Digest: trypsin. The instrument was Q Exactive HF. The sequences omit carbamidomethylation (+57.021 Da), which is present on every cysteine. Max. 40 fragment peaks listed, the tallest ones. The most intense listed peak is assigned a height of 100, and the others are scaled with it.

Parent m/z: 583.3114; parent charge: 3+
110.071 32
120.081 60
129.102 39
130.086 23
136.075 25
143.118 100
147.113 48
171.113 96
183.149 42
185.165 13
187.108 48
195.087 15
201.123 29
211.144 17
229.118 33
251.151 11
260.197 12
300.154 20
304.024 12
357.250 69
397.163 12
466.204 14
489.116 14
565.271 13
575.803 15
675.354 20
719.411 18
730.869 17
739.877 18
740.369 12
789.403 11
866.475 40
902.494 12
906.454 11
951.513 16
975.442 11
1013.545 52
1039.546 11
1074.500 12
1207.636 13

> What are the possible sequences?
VAVEAAGHFFTNFPIK (almost certain)

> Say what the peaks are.
110.071 [imm H]; 120.081 [imm F]; 129.102 [y1-H2O]; 130.086 [y1-NH3]; 143.118 [a2]; 147.113 [y1]; 171.113 [b2]; 183.149 [internal PI-CO]; 195.087 [internal GH]; 201.123 [internal VE-CO]; 211.144 [internal PI]; 229.118 [internal VE]; 260.197 [y2]; 300.154 [internal AVE]; 357.250 [y3]; 575.803 [y9^2]; 675.354 [y12^2]; 719.411 [y6]; 730.869 [y13-H2O^2]; 739.877 [y13^2]; 789.403 [y14^2]; 866.475 [y7]; 1013.545 [y8]; 1207.636 [y10]

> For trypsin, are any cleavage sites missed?
Zero.

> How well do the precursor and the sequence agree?
The deviation from the calculated m/z of 583.3104 is +1.7 ppm.

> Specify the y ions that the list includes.
y1, y2, y3, y6, y7, y8, y9, y10, y12, y13 and y14.

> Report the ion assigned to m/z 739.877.
m/z 739.877 is assigned as y13^2, that is, the last 13 residues (EAAGHFFTNFPIK), charge 2+.